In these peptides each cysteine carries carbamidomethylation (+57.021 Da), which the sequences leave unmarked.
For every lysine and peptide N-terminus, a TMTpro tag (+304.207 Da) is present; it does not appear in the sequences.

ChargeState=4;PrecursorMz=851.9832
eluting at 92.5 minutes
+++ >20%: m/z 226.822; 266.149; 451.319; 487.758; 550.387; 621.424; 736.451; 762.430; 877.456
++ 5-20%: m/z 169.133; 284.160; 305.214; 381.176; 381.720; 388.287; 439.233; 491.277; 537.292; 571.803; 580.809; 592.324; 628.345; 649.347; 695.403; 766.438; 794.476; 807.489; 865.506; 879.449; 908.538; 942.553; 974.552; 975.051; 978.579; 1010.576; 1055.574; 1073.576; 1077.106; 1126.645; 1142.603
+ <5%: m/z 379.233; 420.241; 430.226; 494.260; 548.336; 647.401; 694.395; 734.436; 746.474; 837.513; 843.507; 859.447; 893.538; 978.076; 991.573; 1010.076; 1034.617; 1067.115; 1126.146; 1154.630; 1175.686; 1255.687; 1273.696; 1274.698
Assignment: DATGIDPVSLIAFDKVVM[+15.9949]TADAVK (confidence 0.99)
Mods: oxidation on M18
Molecular formula: C134[13C]21H257N29[15N]6O46S
Mass error: -1.7 ppm
Explained intensity: 70%
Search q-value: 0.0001
Observed mass: 3403.904 Da
Peak identities: [(877.46, "b(6)"), (451.32, "y(1)"), (266.15, "PVS-H2O internal"), (762.43, "b(5)"), (736.45, "y(4)"), (550.39, "y(2)"), (621.42, "y(3)"), (649.35, "b(4)"), (1142.60, "b(9)-H2O"), (284.16, "PVS internal"), (975.05, "y(12)^2+ 13C"), (695.40, "FDK internal"), (766.44, "AFDK internal"), (592.32, "b(3)"), (1126.65, "b(16)^2+ 13C"), (807.49, "y(5)"), (305.21, "tag ion"), (908.54, "y(6)"), (978.58, "y(13)-CH4SO^2+ 13C"), (1073.58, "b(8)"), (974.55, "y(12)^2+"), (491.28, "b(2)"), (794.48, "FDKV internal"), (942.55, "y(12)-CH4SO^2+"), (1055.57, "y(7)"), (1126.15, "b(16)^2+"), (991.57, "y(7)-CH4SO"), (734.44, "a(5)"), (978.08, "y(13)-CH4SO^2+"), (1010.08, "y(13)^2+"), (420.24, "b(1)"), (859.45, "b(6)-H2O"), (548.34, "DK internal"), (1274.70, "b(10) 13C"), (1273.70, "b(10)"), (843.51, "y(10)^2+"), (1255.69, "b(10)-H2O"), (647.40, "DKV internal"), (746.47, "DKVV internal"), (1175.69, "b(17)^2+"), (1154.63, "y(8)")]

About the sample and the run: Peptides were generated by digestion with trypsin. Data were collected on Orbitrap Fusion Lumos.